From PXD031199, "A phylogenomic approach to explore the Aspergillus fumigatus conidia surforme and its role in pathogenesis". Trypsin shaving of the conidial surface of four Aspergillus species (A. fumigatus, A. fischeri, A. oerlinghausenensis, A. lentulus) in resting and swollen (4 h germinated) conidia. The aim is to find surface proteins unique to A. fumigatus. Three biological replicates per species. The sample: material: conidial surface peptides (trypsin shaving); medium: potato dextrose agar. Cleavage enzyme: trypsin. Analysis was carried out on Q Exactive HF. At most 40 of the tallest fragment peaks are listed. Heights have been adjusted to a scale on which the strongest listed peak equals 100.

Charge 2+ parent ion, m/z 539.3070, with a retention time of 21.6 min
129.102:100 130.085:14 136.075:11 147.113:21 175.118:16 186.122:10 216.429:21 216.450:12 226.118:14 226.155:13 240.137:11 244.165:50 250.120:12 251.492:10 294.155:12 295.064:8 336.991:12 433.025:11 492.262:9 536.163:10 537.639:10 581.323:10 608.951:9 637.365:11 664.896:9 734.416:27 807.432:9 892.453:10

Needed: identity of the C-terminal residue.
K, lysine.

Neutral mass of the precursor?
First m/z − 1.00728, then × 2: 1076.599 Da.

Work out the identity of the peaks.
m/z 147.113: y1
m/z 244.165: y2
m/z 637.365: y6
m/z 734.416: y7
m/z 186.122: b2
m/z 129.102: y1-H2O
m/z 130.085: y1-NH3
m/z 226.155: y2-H2O

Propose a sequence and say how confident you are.
KGSAPPAPQPK, probability 99%

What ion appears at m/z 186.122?
m/z 186.122 is due to b2, that is, the first 2 residues (KG), charge 1+.

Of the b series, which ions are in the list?
b2.

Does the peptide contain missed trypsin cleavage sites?
Missed cleavage count: 1; located after K1.